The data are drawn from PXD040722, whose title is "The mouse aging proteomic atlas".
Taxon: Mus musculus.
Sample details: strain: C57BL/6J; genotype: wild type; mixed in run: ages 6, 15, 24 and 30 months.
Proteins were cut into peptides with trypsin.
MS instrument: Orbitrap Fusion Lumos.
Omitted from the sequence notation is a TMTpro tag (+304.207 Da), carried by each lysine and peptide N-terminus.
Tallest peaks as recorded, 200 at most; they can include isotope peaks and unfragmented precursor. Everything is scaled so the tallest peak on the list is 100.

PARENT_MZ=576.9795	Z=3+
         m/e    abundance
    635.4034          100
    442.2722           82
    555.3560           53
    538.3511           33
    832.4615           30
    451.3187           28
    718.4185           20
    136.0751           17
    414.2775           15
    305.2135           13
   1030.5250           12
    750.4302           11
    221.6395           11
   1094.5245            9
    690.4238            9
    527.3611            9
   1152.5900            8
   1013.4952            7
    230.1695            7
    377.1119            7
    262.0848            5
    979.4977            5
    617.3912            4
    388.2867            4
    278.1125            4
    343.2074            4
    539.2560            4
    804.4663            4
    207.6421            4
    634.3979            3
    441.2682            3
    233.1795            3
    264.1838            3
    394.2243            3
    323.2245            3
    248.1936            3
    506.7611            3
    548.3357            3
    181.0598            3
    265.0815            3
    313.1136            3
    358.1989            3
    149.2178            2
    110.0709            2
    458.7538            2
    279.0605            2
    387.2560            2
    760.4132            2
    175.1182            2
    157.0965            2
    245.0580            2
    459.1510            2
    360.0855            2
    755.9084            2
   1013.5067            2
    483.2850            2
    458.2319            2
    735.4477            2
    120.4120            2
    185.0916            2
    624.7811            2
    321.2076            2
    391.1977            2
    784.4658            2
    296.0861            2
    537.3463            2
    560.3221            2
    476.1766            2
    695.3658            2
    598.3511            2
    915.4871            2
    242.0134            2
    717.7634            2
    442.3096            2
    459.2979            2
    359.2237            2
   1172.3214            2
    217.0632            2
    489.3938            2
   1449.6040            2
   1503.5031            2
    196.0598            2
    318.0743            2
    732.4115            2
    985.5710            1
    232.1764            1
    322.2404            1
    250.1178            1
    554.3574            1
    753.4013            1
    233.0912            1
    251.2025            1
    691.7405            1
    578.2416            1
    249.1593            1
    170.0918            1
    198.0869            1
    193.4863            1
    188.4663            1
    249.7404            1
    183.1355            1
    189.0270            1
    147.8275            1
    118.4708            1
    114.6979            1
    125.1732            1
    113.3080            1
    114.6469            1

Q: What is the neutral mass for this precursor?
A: It comes to 1727.917 Da, via (m/z − 1.00728) × 3.

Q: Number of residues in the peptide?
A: It contains 9 residues.

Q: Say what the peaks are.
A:
451.3187: y1 +K
538.3511: y2 +S
635.4034: y3 +P
750.4302: y4 +D
442.2722: b1 +H
221.6395: b1++
555.3560: b2 +I
718.4185: b3 +Y
832.4615: b4 +N
979.4977: b5 +M[+15.9949]
1094.5245: b6 +D
617.3912: y3-H2O
537.3463: b2-H2O
1030.5250: b6-CH4SO
539.2560: b6-NH3++
414.2775: a1
527.3611: a2
690.4238: a3
804.4663: a4
157.0965: internal PS-CO
185.0916: internal PS
250.1178: internal YN-CO
262.0848: internal NM[+15.9949]
278.1125: internal YN
377.1119: internal NM[+15.9949]D
391.1977: internal IYN
110.0709: imm(H)
136.0751: imm(Y)
305.2135: whole tag

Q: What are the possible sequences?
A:
1. HIYNM[+15.9949]DPSK [very high]

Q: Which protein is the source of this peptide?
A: Laminin subunit alpha-4 (Lama4, P97927), residues 1018 to 1026.

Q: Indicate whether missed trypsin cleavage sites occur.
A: No missed cleavages.